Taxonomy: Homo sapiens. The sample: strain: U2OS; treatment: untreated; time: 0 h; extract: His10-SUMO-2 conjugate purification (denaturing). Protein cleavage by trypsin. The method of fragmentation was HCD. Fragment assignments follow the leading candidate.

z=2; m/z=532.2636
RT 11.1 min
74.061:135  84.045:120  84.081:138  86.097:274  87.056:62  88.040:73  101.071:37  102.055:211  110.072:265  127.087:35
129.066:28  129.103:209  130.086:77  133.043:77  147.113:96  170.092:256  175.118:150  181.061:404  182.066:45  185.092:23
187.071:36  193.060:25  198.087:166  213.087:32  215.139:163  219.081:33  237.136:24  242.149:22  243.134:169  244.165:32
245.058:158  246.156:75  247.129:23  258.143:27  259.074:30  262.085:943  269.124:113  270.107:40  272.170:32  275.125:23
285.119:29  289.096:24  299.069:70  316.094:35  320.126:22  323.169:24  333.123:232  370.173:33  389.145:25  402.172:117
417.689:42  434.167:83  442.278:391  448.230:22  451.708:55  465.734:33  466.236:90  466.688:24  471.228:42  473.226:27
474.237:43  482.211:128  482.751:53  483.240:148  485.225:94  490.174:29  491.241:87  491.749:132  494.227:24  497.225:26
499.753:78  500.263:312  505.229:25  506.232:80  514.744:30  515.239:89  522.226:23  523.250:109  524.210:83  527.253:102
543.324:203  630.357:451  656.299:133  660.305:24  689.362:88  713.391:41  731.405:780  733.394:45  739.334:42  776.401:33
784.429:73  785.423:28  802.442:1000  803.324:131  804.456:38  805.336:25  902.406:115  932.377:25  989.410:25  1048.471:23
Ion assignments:
ion	m/z
imm. T	74.061
a1	87.056
y1	175.118
b2-CH4SO	198.087
int. M[Oxidation]A	219.081
b2-NH3	245.058
y2	246.156
b2	262.085
b3-CH4SO	269.124
y5 2+	272.170
b3-NH3	316.094
int. M[Oxidation]AT	320.126
b3	333.123
b4-CH4SO	370.173
b4	434.167
y4	442.278
y9-H2O 2+	466.236
prec-CH4SO 2+	500.263
y5	543.324
y6	630.357
y7-H2O	713.391
y7	731.405
y8-H2O	784.429
y8-NH3	785.423
y8	802.442
Candidate peptides:
#1 NM[Oxidation]ATSTPVAR, almost certain, 99%
Modifications: oxidation on M2
Molecular formula: C42H74N14O16S
Calculated monoisotopic mass: 1062.5128 Da
Error: -0.1 ppm
Share of listed intensity explained: 50%
Backbone bonds with an ion: 7 of 9
Source protein: Zinc finger protein 462 (ZNF462, Q96JM2)
Protein positions: 987-996